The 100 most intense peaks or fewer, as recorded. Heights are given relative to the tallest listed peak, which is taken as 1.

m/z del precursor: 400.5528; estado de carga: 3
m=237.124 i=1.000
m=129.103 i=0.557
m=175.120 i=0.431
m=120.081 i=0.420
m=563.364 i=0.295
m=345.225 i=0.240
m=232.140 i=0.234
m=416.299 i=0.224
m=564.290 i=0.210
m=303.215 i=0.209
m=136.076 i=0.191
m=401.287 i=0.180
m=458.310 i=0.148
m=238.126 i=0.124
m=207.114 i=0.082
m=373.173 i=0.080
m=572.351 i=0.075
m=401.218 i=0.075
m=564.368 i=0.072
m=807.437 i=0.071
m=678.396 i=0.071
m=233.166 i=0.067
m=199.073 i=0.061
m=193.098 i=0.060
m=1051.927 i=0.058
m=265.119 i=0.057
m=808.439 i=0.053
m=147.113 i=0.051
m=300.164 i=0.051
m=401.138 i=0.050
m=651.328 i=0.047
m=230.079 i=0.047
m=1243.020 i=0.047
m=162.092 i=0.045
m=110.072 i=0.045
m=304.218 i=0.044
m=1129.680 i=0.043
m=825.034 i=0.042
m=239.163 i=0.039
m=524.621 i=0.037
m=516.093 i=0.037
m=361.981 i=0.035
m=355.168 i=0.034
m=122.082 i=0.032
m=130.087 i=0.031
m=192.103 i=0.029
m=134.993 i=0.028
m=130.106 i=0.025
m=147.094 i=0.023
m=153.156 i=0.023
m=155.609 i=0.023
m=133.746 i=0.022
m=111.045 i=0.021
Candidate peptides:
  TYKEN[Deamidated]FLKR: very strong
Monoisotopic mass: 1198.6346 Da; Backbone bonds with an ion: 7 of 8; From protein: Ubiquitin carboxyl-terminal hydrolase 39 (USP39, Q53GS9); Protein positions: 432-440; Protein's organism: Homo sapiens; Neutral mass: 1198.637 Da; Residues whose order the peaks leave open: T1-Y2
Peak annotations: imm. F (120.081), imm. Y (136.076), y1 (175.120), a2 (237.124), a2 13C (238.126), b2 (265.119), y2 (303.215), y2 13C (304.218), int(KEN[Deamidated]) (373.173), y3 (416.299), y4 (563.364), y4 13C (564.368), y5 (678.396), y6 (807.437), y6 13C (808.439)

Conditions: Sample from Homo sapiens. Protease: trypsin. Fragmented using HCD.